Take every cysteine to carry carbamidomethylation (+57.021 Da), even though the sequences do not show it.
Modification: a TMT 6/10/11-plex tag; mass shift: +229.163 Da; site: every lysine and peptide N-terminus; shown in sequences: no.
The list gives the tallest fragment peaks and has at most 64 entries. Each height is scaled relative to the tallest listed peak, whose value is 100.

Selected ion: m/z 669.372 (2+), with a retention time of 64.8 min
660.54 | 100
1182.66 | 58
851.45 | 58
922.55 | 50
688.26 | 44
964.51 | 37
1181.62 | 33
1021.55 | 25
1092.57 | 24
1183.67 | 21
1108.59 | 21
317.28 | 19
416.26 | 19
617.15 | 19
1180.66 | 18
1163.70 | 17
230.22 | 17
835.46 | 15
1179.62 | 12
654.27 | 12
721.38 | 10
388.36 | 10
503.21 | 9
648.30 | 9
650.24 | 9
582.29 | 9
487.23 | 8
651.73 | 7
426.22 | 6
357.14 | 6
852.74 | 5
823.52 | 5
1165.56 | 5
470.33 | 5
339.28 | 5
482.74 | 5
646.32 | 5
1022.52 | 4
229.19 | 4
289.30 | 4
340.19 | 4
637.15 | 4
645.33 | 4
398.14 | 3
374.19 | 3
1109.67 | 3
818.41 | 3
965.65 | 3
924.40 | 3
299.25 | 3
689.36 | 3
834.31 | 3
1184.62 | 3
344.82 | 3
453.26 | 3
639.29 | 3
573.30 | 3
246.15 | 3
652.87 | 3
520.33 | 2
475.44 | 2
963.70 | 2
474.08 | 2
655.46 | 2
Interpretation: SVSNAYLQAR - very strong
Chemical formula: C55[13C]4H97N16[15N]O18 | Theoretical neutral mass: 1336.7302 Da | Taxon: Paratrimastix pyriformis | Measured neutral mass: 1336.729 Da | Order not fixed by the main ion series: none
Fragment ions:
660.54 | 100 = parent-18^2+
1182.66 | 58 = none
851.45 | 58 = b6
922.55 | 50 = y8
688.26 | 44 = b5
964.51 | 37 = b7
1181.62 | 33 = none
1021.55 | 25 = y9
1092.57 | 24 = b8
1183.67 | 21 = none
1108.59 | 21 = none
317.28 | 19 = b1
416.26 | 19 = b2
617.15 | 19 = b4
1180.66 | 18 = none
1163.70 | 17 = b9
230.22 | 17 = none
835.46 | 15 = y7
1179.62 | 12 = none
654.27 | 12 = none
721.38 | 10 = y6
388.36 | 10 = a2
503.21 | 9 = b3
648.30 | 9 = none
650.24 | 9 = y5
582.29 | 9 = none
487.23 | 8 = y4
651.73 | 7 = none
426.22 | 6 = none
357.14 | 6 = y3-17
852.74 | 5 = none
823.52 | 5 = a6
1165.56 | 5 = none
470.33 | 5 = y4-17
339.28 | 5 = none
482.74 | 5 = none
646.32 | 5 = none
1022.52 | 4 = y9 M+1
229.19 | 4 = y2-17
289.30 | 4 = a1
340.19 | 4 = none
637.15 | 4 = none
645.33 | 4 = none
398.14 | 3 = b2-18
374.19 | 3 = y3
1109.67 | 3 = none
818.41 | 3 = y7-17
965.65 | 3 = b7 M+1
924.40 | 3 = none
299.25 | 3 = none
689.36 | 3 = b5 M+1
834.31 | 3 = b6-17
1184.62 | 3 = none
344.82 | 3 = none
453.26 | 3 = none
639.29 | 3 = none
573.30 | 3 = none
246.15 | 3 = y2
652.87 | 3 = none
520.33 | 2 = none
475.44 | 2 = a3
963.70 | 2 = none
474.08 | 2 = none
655.46 | 2 = none

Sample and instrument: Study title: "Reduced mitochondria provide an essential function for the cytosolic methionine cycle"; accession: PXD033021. The specimen is from Paratrimastix pyriformis. Recorded for this sample: material: cells; tmt channels: differential centrifugation subcellular fractions (LOPIT). Proteins were proteolysed with trypsin. Which instrument and fragmentation? Orbitrap Fusion and CID. Fragment tolerance: 0.5 m/z.